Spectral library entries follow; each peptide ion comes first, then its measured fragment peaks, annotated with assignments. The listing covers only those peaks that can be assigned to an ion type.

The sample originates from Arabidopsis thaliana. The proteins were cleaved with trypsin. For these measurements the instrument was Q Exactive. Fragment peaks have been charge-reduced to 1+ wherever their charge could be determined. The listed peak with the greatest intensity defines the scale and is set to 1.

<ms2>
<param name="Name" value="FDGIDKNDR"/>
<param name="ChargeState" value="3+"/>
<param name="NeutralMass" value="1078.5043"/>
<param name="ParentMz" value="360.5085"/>
<m_z>120.080 158.092 175.118 235.107 290.144 324.157 380.698 404.188 458.214 532.283 630.284 647.307 817.412 932.440</m_z>
<h>1.000 0.023 0.248 0.028 0.020 0.092 0.032 0.122 0.037 0.239 0.023 0.669 0.293 0.309</h>
<ann>"imm(F)" "y(1)-NH3" "y(1)" "a(2)" "y(2)" "y(5)^2" "y(6)^2" "y(3)" "y(8)-NH3^2" "y(4)" "y(5)-NH3" "y(5)" "y(7)" "y(8)"</ann>
</ms2>
Confidence in the match: 99%